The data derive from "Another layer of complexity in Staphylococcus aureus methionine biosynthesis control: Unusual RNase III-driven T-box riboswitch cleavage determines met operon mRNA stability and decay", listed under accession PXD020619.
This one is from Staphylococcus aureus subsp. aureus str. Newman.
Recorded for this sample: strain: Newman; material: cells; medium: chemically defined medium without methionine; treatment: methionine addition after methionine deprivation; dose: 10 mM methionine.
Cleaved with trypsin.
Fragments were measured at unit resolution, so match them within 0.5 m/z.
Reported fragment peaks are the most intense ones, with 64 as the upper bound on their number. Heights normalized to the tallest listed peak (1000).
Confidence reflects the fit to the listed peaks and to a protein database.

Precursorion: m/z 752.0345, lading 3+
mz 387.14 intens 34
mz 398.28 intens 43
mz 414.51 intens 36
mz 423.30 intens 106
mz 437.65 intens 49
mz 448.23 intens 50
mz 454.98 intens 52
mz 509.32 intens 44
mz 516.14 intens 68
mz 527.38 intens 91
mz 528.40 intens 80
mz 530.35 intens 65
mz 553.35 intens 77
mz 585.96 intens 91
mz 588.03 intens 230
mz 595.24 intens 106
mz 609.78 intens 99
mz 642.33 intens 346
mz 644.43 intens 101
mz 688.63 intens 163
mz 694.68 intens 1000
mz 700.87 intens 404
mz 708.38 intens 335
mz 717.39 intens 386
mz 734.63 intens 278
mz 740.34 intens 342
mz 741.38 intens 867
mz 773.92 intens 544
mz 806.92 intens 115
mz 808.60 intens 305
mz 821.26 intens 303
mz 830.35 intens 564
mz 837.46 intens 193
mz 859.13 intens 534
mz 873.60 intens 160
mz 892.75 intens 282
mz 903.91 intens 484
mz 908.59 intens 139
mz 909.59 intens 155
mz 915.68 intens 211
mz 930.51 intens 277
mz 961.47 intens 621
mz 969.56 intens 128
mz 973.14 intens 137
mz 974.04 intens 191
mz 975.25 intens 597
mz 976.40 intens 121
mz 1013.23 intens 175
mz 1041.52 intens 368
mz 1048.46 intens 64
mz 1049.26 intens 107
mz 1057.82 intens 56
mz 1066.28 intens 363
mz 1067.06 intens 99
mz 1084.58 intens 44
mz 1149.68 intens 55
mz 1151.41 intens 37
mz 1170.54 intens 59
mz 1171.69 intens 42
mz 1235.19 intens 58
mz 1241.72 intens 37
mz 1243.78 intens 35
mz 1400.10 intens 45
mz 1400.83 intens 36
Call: GDC[Carbamidomethyl]DFLLNTLK[Label:13C(6)15N(2)]DIVDENEK[Label:13C(6)15N(2)] [confident]
PTMs: carbamidomethylation on C3, a heavy SILAC label on K11 and a heavy SILAC label on K19 | Theoretical neutral mass: 2253.0806 Da | Precursor mass error: +0.5 ppm | Intensity explained: 55% | Bonds covered: 14 of 18 | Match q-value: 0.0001 | Source protein: Phage protein (NWMN_0264, A0A0H3KDR8) | Position in protein: 279-297 | Organism: Staphylococcus aureus | Order not shown by the fragments: G1-D2, N8-T9, N17-K19
Ion assignments: y_3 = 398.28, y_4 = 527.38, y_5 = 642.33, y_6 = 741.38, y_8 = 969.56, y_9++ = 553.35, y_10++ = 609.78, y_12++ = 717.39, y_13++ = 773.92, y_14++ = 830.35, y_15++ = 903.91, y_16++ = 961.47, y_17++ = 1041.52, y_17+++ = 694.68, b_4 = 448.23, b_5 = 595.24, b_6 = 708.38, b_7 = 821.26, b_10 = 1149.68, b_12 = 1400.83, b_12++ = 700.87, b_14++ = 806.92, y_4-H2O = 509.32, y_7-NH3 = 837.46